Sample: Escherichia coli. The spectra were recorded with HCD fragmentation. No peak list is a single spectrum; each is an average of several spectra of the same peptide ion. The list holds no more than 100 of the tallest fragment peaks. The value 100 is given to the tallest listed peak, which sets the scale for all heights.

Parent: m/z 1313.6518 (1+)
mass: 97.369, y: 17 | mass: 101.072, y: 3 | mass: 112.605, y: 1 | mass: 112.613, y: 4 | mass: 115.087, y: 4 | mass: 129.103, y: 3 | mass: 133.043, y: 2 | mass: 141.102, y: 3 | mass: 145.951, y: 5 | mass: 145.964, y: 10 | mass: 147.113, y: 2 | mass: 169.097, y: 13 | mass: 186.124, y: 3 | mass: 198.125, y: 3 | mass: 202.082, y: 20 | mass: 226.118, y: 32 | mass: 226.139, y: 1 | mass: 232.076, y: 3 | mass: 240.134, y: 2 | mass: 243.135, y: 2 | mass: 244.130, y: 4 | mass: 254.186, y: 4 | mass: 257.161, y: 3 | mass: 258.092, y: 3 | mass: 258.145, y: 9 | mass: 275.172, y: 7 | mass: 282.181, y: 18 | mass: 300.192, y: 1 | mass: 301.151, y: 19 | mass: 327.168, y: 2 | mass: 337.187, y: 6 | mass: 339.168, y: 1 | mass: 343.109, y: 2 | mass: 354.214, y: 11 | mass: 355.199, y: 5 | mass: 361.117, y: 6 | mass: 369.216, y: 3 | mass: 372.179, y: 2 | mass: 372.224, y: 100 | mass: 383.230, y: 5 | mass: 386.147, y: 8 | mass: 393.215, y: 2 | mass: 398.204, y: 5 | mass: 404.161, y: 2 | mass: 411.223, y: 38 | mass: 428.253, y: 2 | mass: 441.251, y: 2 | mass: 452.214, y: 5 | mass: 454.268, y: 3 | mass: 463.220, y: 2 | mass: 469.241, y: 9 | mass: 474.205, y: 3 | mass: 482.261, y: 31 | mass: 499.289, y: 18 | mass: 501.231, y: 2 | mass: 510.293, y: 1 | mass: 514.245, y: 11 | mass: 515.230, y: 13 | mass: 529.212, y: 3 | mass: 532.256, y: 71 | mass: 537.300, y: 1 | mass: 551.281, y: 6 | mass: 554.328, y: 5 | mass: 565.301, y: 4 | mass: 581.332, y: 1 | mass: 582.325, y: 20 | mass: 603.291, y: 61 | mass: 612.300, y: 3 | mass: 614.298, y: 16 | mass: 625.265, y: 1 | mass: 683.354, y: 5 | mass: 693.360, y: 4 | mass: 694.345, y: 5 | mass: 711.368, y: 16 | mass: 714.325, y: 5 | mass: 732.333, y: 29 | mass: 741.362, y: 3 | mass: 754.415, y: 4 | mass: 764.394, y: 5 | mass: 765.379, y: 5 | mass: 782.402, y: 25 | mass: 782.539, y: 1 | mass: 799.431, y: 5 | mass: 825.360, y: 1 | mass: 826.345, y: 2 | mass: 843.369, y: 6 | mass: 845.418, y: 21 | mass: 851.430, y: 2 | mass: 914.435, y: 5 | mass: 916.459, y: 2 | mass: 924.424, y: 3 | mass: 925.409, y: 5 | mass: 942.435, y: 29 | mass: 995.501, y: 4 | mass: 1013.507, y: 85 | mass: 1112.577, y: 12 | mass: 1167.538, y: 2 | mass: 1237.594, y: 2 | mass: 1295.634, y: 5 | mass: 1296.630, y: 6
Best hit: SNVPALEAC(cam)PQK, probability 0.99
Theoretical neutral mass: 1312.6445 Da | Share of listed intensity explained: 80% | Bond coverage: 10 of 11 | Protein: Small ribosomal subunit protein uS12 (rpsL, P0A7S3) | Location: 19-30 | Protein's organism: Escherichia coli
Identified fragments:
y1: 147.113
y2: 275.172
y3: 372.224
y4: 532.256
y5: 603.291
y6: 732.333
y7: 845.418
y8: 916.459
y9: 1013.507
y10: 1112.577
b2: 202.082
b3: 301.151
b4: 398.204
b5: 469.241
b6: 582.325
b7: 711.368
b8: 782.402
b9: 942.435
b11: 1167.538
y1-H2O: 129.103
y2-H2O: 257.161
y3-H2O: 354.214
y4-H2O: 514.245
y6-H2O: 714.325
y9-H2O: 995.501
b6-NH3: 565.301
b7-H2O: 693.360
b7-NH3: 694.345
b8-H2O: 764.394
b8-NH3: 765.379
b9-H2O: 924.424
b9-NH3: 925.409
a5: 441.251
a6: 554.328
a8: 754.415
a9: 914.435
p-H2O: 1295.634
p-NH3: 1296.630
internal PA-CO: 141.102
internal PA: 169.097
internal PQ-CO: 198.125
internal PQ: 226.118
internal AC(cam): 232.076
internal LE: 243.135
internal C(cam)P: 258.092
internal PAL: 282.181
internal EAC(cam)-H2O: 343.109
internal EAC(cam): 361.117
internal C(cam)PQ: 386.147
internal PALE: 411.223
internal LEAC(cam): 474.205
internal PALEA: 482.261
imm Q: 101.072
imm C(cam): 133.043